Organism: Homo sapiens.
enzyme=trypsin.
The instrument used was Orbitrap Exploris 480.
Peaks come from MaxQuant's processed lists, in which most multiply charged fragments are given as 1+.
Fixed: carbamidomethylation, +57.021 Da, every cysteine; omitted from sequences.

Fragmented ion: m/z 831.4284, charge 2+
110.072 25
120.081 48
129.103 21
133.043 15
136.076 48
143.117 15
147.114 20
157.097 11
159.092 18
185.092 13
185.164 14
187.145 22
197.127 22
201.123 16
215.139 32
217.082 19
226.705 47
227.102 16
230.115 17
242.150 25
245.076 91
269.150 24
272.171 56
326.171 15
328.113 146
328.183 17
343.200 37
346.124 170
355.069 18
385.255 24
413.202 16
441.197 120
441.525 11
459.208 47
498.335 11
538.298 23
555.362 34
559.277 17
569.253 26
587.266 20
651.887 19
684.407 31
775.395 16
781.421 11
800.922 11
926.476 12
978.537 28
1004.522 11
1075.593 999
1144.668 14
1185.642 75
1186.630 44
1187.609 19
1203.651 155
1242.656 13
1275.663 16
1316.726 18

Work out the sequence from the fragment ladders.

The precursor ion (m/z 831.4284, charge 2+) has a neutral mass of 1660.842 Da.

y series, reading in from the C-terminus, initial value water plus a proton (19.018):
y2 272.171: +253.153 = tentatively P + R, order unknown
y3 385.255: +113.084 = L/I
y4 498.335: +113.080 = L/I
y5 555.362: +57.027 = G
y6 684.407: +129.045 = E
y8 978.537: +294.130 = a gap consistent with F + F
y9 1075.593: +97.056 = P
y10 1203.651: +128.058 = Q
y11 1316.726: +113.075 = L/I
From the end of the y ladder to the whole peptide (MH+): 345.12 = a stretch of undetermined residues

b ions read from the N-terminal end; the starting point is a proton (1.007):
b2 245.076: +244.069 = tentatively D + E, or M(+15.99) + P, order unknown
b3 346.124: +101.048 = T
b4 459.208: +113.084 = L/I
b5 587.266: +128.058 = Q

Sequence with mass gaps: <gap 244.069>TLQP<gap 294.130>EGLL<gap 253.153>. Each L may be isoleucine.

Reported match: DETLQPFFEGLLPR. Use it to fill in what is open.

Gap 244.069 -> DE (244.070)
Gap 294.130 -> FF (294.137)
Gap 253.153 -> PR (253.154)
Total: 1660.846 Da calculated, 1660.842 Da from the precursor.

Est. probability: 0.99
Fragment matches: y2 = 272.17, y3 = 385.26, y4 = 498.34, y5 = 555.36, y6 = 684.41, y8 = 978.54, y9 = 1075.59, y9^2 = 538.30, y10 = 1203.65, y11 = 1316.73, b2 = 245.08, b3 = 346.12, b4 = 459.21, b5 = 587.27, y10-H2O = 1185.64, y10-NH3 = 1186.63, b3-H2O = 328.11, b4-H2O = 441.20, b5-H2O = 569.25, a2 = 217.08, internal TL-CO = 187.15, internal TL-H2O = 197.13, internal TL = 215.14, internal LQ = 242.15, imm. F = 120.08